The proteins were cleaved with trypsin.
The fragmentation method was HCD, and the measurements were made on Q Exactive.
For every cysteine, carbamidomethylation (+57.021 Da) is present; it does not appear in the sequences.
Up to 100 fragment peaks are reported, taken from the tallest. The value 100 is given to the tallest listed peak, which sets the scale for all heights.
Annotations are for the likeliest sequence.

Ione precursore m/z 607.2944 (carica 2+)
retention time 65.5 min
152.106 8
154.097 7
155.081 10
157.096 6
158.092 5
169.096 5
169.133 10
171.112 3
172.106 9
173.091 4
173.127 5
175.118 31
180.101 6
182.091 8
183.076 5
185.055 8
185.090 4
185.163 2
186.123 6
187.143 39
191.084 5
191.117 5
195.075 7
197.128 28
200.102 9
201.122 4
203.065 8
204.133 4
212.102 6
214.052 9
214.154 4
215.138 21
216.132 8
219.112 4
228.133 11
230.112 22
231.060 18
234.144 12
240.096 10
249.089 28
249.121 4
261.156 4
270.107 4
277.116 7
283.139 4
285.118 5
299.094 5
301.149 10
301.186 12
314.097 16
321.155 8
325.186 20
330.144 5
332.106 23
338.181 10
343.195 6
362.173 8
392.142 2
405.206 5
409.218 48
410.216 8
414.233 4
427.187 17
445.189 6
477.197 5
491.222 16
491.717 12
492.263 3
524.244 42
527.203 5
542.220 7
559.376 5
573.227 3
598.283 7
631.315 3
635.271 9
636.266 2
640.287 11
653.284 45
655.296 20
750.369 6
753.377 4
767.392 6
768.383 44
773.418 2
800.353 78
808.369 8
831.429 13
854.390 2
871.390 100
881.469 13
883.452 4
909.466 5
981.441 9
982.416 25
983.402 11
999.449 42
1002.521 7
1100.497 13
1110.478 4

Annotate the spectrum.
m/z 175.118: y1
m/z 338.181: y2
m/z 409.218: y3
m/z 524.244: y4
m/z 653.284: y5
m/z 800.353: y6
m/z 871.390: y7
m/z 999.449: y8
m/z 1100.497: y9
m/z 215.138: b2
m/z 343.195: b3
m/z 414.233: b4
m/z 158.092: y1-NH3
m/z 321.155: y2-NH3
m/z 635.271: y5-H2O
m/z 636.266: y5-NH3
m/z 981.441: y8-H2O
m/z 982.416: y8-NH3
m/z 491.222: y8-H2O++
m/z 491.717: y8-NH3++
m/z 197.128: b2-H2O
m/z 325.186: b3-H2O
m/z 187.143: a2
m/z 598.283: p-H2O++
m/z 172.106: QA-CO internal
m/z 191.117: AF-CO internal
m/z 200.102: QA internal
m/z 212.102: TQ-H2O internal
m/z 219.112: AF internal
m/z 230.112: TQ internal
m/z 249.121: FE-CO internal
m/z 277.116: FE internal
m/z 283.139: TQA-H2O internal
m/z 301.149: TQA internal
m/z 392.142: FED internal

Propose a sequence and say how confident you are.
{"ITQAFEDAYR": "99%"}

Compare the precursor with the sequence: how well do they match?
Calculated m/z: 607.2960; error: -2.7 ppm.

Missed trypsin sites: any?
No missed sites.

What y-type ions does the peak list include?
y1, y2, y3, y4, y5, y6, y7, y8 and y9.

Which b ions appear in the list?
b2, b3 and b4.